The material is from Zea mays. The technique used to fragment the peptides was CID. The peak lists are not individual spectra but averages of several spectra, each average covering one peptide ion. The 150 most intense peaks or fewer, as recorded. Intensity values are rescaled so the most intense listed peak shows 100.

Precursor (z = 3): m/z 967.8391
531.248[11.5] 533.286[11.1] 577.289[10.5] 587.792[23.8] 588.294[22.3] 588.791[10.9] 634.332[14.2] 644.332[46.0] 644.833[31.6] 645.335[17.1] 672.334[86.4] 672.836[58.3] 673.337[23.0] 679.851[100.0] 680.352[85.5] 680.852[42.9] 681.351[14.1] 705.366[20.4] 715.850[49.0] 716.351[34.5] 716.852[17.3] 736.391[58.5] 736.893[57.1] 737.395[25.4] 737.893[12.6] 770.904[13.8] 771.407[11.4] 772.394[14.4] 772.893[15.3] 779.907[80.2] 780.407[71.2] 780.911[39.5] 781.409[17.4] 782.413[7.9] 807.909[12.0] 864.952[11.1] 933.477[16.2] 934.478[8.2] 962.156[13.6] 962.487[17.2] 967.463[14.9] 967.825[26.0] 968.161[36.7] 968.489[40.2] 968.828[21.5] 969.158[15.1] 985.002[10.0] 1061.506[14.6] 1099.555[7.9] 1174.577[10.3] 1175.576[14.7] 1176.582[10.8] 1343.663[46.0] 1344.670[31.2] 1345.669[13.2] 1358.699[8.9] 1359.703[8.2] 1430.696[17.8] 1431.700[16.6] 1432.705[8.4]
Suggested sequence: AYVDKPNC(cam)IILAISPANQDIATSDAIK (prob. 0.90)
PTMs: carbamidomethylation on C8 | Theoretical neutral mass: 2900.4954 Da | Matched intensity: 96% | Cleavages seen: 12 of 26
Assignments: y5 = 533.286, y6 +T = 634.332, y7 +A = 705.366, y9 +DI = 933.477, y11 +NQ = 1175.576, y13 +PA = 1343.663, y13 2+ = 672.334, y14 +S = 1430.696, y14 2+ = 715.850, y15 2+ +I = 772.394, y16 2+ +A = 807.909, b5 = 577.289, b9 2+ = 531.248, b10 +I = 1174.577, b10 2+ = 587.792, b11 2+ +L = 644.332, b12 +A = 1358.699, b12 2+ = 679.851, b13 2+ +I = 736.391, b14 2+ +S = 779.907, b18 2+ = 985.002, b14-H2O 2+ = 770.904, precursor-NH3 3+ = 962.156, precursor 3+ = 967.825, b10 2+ isotope = 588.294, b10 2+ 2nd isotope = 588.791, b11 2+ isotope = 644.833, b11 2+ 2nd isotope = 645.335, y13 2+ isotope = 672.836, y13 2+ 2nd isotope = 673.337, b12 2+ isotope = 680.352, b12 2+ 2nd isotope = 680.852, b12 2+ 3rd isotope = 681.351, y14 2+ isotope = 716.351, y14 2+ 2nd isotope = 716.852, b13 2+ isotope = 736.893, b13 2+ 2nd isotope = 737.395, b13 2+ 3rd isotope = 737.893, b14-H2O 2+ isotope = 771.407, y15 2+ isotope = 772.893, b14 2+ isotope = 780.407, b14 2+ 2nd isotope = 780.911, b14 2+ 3rd isotope = 781.409, y9 isotope = 934.478, precursor-NH3 3+ isotope = 962.487, precursor 3+ isotope = 968.161, precursor 3+ 2nd isotope = 968.489, precursor 3+ 3rd isotope = 968.828, y11 isotope = 1176.582, y13 isotope = 1344.670, y13 2nd isotope = 1345.669, b12 isotope = 1359.703, y14 isotope = 1431.700, y14 2nd isotope = 1432.705